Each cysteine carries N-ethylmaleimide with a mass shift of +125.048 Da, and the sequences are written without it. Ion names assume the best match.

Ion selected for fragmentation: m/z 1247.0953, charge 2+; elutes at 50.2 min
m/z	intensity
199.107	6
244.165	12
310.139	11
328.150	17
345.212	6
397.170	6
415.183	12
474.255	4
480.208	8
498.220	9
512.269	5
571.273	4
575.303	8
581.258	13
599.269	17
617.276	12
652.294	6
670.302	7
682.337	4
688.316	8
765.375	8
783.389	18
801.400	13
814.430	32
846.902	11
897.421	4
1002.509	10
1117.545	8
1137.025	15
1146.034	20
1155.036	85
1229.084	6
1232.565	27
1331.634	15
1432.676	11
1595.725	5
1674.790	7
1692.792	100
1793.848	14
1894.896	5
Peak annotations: 244.165: y_2 +PK, 345.212: y_3 +T, 474.255: y_4 +E, 575.303: y_5 +T, 814.430: y_8 +PAA, 1002.509: y_10 +ST, 1117.545: y_11 +D, 1232.565: y_12 +D, 1331.634: y_13 +V, 1432.676: y_14 +T, 1595.725: y_15 +Y, 1692.792: y_16 +P, 846.902: y_16++, 1793.848: y_17 +T, 897.421: y_17++, 1894.896: y_18 +T, 1155.036: y_22++, 512.269: b_5, 801.400: b_8 +STT, 1674.790: y_16-H2O, 1146.034: y_22-H2O++, 682.337: b_7-H2O, 783.389: b_8-H2O, 199.107: internal PT, 310.139: internal PTE-H2O, 328.150: internal PTE, 415.183: internal PTES, 571.273: internal PAATET, 617.276: internal PTESTT
Interpretation: AIPTESTTPYTVDDSTPAATETPK
ID confidence: confident
Mods: none | Molecular formula: C107H169N25O43 | Precursor mass error: -1.8 ppm | Explained intensity: 83% | Bonds covered: 16 of 23 | Protein match: FGENESH: predicted gene_6.367 protein (FGENESH: predicted gene_6.367, A0A0K3CCV4) | Organism: Rhodotorula toruloides

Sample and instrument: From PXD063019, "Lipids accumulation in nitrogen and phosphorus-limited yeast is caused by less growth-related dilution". Species in the dataset: Yarrowia lipolytica and Rhodotorula toruloides. Sample details: strain: IFO0880; material: cells; method: label-free data-dependent acquisition, Orbitrap Fusion Lumos. For digestion, trypsin was used. Fragment ions were generated by HCD.